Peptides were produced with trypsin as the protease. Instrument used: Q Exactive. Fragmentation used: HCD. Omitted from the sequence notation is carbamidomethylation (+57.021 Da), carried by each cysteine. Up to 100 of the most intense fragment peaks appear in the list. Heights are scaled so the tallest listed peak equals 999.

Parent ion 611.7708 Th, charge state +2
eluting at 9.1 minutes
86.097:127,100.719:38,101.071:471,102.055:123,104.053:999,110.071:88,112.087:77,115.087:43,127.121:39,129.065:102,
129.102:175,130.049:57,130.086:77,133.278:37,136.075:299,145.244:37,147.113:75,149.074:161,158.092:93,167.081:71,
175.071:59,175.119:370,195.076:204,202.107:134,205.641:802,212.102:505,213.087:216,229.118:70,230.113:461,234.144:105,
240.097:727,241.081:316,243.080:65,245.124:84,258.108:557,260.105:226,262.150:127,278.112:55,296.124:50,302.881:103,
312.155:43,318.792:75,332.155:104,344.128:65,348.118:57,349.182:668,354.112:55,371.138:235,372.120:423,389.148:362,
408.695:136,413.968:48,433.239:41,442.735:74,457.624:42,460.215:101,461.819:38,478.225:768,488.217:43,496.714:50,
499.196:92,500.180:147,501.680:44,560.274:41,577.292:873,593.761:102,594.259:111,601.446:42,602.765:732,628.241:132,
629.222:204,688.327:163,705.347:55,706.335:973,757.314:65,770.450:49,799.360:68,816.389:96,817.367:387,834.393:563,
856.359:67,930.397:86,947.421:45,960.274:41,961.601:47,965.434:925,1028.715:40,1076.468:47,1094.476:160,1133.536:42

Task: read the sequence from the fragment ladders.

The precursor is at m/z 611.7708, its charge is 2+, and its neutral mass is 1221.527 Da.

Reading from the C-terminal end, the y series starts at water plus a proton (19.018):
y1 175.119: +156.101 = R
y2 262.150: +87.031 = S
y3 349.182: +87.032 = S
y4 478.225: +129.043 = possibly E
y5 577.292: +99.067 = V
y6 706.335: +129.043 = E
y7 834.393: +128.058 = Q
y8 965.434: +131.041 = M
y9 1094.476: +129.042 = E
From the end of the y ladder to the whole peptide (MH+): 128.06 = Q

b ladder (N-terminus first), start = proton (1.007):
b2 258.108: +257.101 = maybe A + W, or C(+57.02) + P, or E + Q; order not shown
b3 389.148: +131.040 = M

Putting the steps together: QEMQEV[129.043]SSR. This is not a full sequence.

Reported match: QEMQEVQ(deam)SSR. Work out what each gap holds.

129.043: Q(deam), 129.043 by calculation
Whole peptide: calculated 1221.530 Da, measured 1221.527.

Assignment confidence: 99%
Assignments: [(101.071, "a1"), (102.055, "imm. E"), (104.053, "imm. M"), (112.087, "imm. R-17"), (158.092, "y1-17"), (175.071, "int(SS)"), (175.119, "y1"), (229.118, "int(EV)"), (230.113, "a2"), (240.097, "b2-18"), (241.081, "b2-17"), (245.124, "y2-17"), (258.108, "b2"), (260.105, "int(MQ)"), (262.150, "y2"), (332.155, "y3-17"), (349.182, "y3"), (371.138, "b3-18"), (372.120, "b3-17"), (389.148, "b3"), (408.695, "y7-18^2"), (460.215, "y4-18"), (478.225, "y4"), (488.217, "int(MQEV)"), (499.196, "b4-18"), (500.180, "b4-17"), (577.292, "y5"), (602.765, "parent-18^2"), (628.241, "b5-18"), (629.222, "b5-17"), (688.327, "y6-18"), (706.335, "y6"), (816.389, "y7-18"), (817.367, "y7-17"), (834.393, "y7"), (947.421, "y8-18"), (965.434, "y8"), (1076.468, "y9-18"), (1094.476, "y9")]